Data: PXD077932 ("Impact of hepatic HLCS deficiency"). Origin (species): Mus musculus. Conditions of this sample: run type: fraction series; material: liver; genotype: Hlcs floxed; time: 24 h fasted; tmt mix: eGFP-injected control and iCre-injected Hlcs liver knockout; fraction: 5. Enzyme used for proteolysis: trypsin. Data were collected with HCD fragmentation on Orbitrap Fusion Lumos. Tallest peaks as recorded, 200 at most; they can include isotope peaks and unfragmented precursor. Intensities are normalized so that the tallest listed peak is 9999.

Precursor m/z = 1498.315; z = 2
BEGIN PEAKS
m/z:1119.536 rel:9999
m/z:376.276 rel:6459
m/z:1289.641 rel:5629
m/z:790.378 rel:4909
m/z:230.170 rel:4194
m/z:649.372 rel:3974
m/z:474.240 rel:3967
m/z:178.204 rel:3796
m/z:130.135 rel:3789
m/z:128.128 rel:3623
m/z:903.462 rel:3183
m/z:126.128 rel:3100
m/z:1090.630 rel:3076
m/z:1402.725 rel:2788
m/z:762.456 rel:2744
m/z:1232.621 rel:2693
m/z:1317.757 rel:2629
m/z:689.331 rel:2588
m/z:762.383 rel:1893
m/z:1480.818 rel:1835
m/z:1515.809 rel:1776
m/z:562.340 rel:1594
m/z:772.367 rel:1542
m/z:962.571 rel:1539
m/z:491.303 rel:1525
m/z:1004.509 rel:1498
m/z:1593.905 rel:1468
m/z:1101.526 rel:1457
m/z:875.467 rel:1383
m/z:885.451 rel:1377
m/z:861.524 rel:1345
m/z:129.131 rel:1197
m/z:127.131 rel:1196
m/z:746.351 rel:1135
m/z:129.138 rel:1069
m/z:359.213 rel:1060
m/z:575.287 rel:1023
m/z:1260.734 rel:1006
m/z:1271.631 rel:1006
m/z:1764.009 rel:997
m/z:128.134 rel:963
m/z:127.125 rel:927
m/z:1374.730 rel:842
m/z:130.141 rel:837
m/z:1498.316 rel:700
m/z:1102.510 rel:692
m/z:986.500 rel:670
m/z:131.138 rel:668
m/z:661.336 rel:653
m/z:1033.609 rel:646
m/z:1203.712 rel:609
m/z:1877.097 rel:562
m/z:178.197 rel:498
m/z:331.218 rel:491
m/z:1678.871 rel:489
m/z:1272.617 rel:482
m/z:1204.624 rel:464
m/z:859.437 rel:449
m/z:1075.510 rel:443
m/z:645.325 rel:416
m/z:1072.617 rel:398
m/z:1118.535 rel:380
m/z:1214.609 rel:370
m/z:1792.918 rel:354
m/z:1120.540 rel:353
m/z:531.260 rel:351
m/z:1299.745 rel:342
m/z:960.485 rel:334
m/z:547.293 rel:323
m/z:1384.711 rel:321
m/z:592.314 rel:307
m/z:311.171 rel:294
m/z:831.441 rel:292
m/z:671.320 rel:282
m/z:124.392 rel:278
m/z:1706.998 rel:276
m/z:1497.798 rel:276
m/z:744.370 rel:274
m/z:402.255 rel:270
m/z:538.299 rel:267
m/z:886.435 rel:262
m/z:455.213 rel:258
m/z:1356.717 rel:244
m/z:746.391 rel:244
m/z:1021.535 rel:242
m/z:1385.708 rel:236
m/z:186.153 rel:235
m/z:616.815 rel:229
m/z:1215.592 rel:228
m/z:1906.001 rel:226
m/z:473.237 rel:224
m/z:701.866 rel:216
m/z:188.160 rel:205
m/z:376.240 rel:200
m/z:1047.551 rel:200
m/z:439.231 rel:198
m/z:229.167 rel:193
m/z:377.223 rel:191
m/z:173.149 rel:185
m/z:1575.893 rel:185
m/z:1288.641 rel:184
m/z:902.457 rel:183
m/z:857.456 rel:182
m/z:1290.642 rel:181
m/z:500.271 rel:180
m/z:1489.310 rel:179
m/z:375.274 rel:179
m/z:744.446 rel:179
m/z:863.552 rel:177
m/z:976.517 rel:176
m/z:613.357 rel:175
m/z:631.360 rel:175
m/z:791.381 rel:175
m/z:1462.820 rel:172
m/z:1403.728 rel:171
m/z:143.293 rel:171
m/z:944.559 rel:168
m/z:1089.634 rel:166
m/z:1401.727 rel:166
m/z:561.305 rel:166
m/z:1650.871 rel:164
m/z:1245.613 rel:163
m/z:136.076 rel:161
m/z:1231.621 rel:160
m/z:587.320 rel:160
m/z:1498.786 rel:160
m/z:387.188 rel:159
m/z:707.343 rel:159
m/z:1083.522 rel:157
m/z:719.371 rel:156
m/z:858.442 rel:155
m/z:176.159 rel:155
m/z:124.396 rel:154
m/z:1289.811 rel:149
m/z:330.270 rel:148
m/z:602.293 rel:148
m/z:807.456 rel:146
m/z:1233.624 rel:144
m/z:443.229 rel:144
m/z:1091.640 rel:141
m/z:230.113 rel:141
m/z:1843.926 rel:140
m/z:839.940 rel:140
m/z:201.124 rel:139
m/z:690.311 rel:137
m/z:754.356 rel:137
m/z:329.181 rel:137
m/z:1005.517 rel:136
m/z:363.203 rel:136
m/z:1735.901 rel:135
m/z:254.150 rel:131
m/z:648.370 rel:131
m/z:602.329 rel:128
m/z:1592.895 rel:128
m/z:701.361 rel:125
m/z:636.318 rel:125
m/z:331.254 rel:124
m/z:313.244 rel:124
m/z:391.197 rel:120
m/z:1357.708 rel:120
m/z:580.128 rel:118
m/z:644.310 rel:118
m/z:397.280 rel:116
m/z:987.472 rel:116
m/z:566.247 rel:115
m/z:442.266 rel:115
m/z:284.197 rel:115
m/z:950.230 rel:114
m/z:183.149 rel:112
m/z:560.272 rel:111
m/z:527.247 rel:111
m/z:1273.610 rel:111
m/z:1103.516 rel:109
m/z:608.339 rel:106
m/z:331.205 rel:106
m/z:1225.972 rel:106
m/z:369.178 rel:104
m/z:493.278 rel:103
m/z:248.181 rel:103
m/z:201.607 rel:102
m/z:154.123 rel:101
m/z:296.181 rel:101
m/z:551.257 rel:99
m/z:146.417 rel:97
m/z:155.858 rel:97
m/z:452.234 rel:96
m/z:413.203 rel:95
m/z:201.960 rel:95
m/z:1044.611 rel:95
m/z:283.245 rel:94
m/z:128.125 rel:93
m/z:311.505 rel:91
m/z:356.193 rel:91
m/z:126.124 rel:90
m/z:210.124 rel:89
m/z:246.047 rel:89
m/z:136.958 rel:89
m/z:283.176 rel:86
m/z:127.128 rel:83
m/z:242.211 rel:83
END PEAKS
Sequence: (+229.16)-EDTNTITDLGILYGGIGATVISADK(+229.16)
Match probability: 99%
Explained intensity: 84% | Bonds covered: 24 of 24 | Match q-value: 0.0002 | Protein: Aldehyde oxidase 3 (Aox3, G3X982) | Species: Mus musculus | Observed mass: 2994.615 Da | Order not shown by the fragments: none
Peaks accounted for: 376.276: y1 | 491.303: y2 | 562.340: y3 | 649.372: y4 | 762.456: y5 | 861.524: y6 | 962.571: y7 | 1033.609: y8 | 1090.630: y9 | 1203.712: y10 | 1260.734: y11 | 1317.757: y12 | 1480.818: y13 | 1593.905: y14 | 1706.998: y15 | 1764.009: y16 | 1877.097: y17 | 359.213: b1 | 474.240: b2 | 575.287: b3 | 689.331: b4 | 790.378: b5 | 903.462: b6 | 1004.509: b7 | 1119.536: b8 | 1232.621: b9 | 1289.641: b10 | 1402.725: b11 | 1515.809: b12 | 1678.871: b13 | 1735.901: b14 | 1792.918: b15 | 1906.001: b16 | 631.360: y4-H2O | 744.446: y5-H2O | 944.559: y7-H2O | 1072.617: y9-H2O | 1299.745: y12-H2O | 1462.820: y13-H2O | 1575.893: y14-H2O | 671.320: b4-H2O | 772.367: b5-H2O | 885.451: b6-H2O | 886.435: b6-NH3 | 986.500: b7-H2O | 1101.526: b8-H2O | 1102.510: b8-NH3 | 1214.609: b9-H2O | 1215.592: b9-NH3 | 1271.631: b10-H2O | 1272.617: b10-NH3 | 1384.711: b11-H2O | 331.218: a1 | 547.293: a3 | 661.336: a4 | 762.383: a5 | 875.467: a6 | 976.517: a7 | 1204.624: a9 | 1374.730: a11 | 1650.871: a13 | 1489.310: parent-H2O²⁺ | 1498.316: parent²⁺ | 201.124: internal TV | 230.113: internal GAT | 284.197: internal LGI | 311.171: internal NTI-H2O | 329.181: internal NTI | 387.188: internal TDLG | 391.197: internal LYGG | 397.280: internal LGIL | 136.076: immonium Y | 230.170: whole tag | 126.124: reporter ion | 126.128: reporter ion | 127.125: reporter ion | 127.128: reporter ion | 127.131: reporter ion | 128.125: reporter ion | 128.128: reporter ion | 128.134: reporter ion | 129.131: reporter ion | 129.138: reporter ion | 130.135: reporter ion | 130.141: reporter ion | 131.138: reporter ion | 791.381: b5+i | 1005.517: b7+i | 1091.640: y9+i | 1103.516: b8-NH3+i | 1120.540: b8+i | 1233.624: b9+i | 1273.610: b10-NH3+i | 1290.642: b10+i | 1385.708: b11-H2O+i | 1403.728: b11+i